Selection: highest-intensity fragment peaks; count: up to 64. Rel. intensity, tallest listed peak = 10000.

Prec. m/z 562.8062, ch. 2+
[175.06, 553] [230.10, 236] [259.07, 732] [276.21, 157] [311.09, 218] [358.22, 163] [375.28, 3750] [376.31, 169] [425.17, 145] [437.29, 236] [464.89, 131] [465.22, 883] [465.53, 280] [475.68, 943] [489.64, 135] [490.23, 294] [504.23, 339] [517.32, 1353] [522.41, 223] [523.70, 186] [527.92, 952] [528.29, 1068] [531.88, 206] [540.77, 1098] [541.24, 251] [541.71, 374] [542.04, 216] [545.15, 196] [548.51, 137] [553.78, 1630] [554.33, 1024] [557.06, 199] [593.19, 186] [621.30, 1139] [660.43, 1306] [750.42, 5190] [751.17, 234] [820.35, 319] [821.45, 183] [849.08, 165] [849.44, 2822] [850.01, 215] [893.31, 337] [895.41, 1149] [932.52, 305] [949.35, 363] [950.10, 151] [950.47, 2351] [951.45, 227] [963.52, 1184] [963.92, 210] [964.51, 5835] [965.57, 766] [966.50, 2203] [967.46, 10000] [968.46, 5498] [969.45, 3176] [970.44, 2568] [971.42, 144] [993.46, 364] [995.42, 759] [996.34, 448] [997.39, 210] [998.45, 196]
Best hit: [TMTpro]-C[Carbamidomethyl]GVEVTR
Estimated confidence: high
PTMs: a TMTpro tag on the N-terminus and carbamidomethylation on C1
Calculated mass: 1123.5980 Da
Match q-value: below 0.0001
From protein: DNA-directed RNA polymerase subunit beta' (rpoC, A0ABY3WDV2)
Protein positions: 78-84
Taxon: Streptomyces formicae
Order not fixed by the main ion series: G2-V3
Ion assignments:
ion	m/z
y1	175.06
y2-NH3	259.07
y2	276.21
y3	375.28
y3 13C	376.31
a1	437.29
b1	465.22
parent-H2O^2	553.78
b3	621.30
y6	660.43
b4	750.42
b5	849.44
b6-H2O	932.52
b6	950.47
b6 13C	951.45

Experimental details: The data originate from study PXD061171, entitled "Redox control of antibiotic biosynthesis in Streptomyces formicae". The origin of the sample is Streptomyces formicae. Sample details: material: whole-cell biomass; medium: SFM agar; time: 5 days growth. The proteins underwent trypsin digestion. For these measurements the instrument was Orbitrap Eclipse and fragmentation was done by CID. Low-resolution MS/MS; allow 0.5 m/z on fragment masses.